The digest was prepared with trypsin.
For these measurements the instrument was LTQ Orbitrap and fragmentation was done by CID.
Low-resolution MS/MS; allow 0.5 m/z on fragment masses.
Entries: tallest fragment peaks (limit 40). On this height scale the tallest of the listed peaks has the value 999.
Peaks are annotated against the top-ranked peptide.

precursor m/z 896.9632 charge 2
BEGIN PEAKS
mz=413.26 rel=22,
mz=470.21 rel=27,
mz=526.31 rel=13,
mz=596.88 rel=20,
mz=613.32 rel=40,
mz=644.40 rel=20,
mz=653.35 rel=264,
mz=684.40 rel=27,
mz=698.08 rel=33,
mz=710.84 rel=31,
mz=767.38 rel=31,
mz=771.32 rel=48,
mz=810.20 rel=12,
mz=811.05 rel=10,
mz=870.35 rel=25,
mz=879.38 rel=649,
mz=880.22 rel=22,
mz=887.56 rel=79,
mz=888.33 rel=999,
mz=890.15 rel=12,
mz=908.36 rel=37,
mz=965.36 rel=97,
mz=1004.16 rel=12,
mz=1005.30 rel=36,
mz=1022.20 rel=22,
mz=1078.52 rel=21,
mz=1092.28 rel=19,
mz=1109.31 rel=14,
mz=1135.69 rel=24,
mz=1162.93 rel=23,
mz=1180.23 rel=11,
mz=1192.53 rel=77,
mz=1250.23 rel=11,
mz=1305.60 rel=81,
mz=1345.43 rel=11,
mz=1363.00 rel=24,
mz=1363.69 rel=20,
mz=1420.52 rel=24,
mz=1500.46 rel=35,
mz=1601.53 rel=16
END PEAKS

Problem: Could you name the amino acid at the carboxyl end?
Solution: It is arginine (R).

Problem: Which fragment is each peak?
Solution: 413.26 (y3); 526.31 (y4); 613.32 (y5); 684.40 (y6); 771.32 (y7); 908.36 (y8); 965.36 (y9); 1078.52 (y10); 1135.69 (y11); 1192.53 (y12); 1305.60 (y13); 653.35 (y13²⁺); 1420.52 (y14); 710.84 (y14²⁺); 767.38 (y15²⁺); 1022.20 (b10); 470.21 (b4-H2O); 698.08 (b7-NH3); 1005.30 (b10-NH3); 1500.46 (b15-NH3); 888.33 (prec-H2O²⁺)

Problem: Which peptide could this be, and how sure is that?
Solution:
1) QMLDLGGLGHSASLHTR, 0.99

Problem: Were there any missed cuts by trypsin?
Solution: No missed cleavages.

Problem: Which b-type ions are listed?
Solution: b10.

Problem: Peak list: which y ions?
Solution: y3, y4, y5, y6, y7, y8, y9, y10, y11, y12, y13, y14 and y15.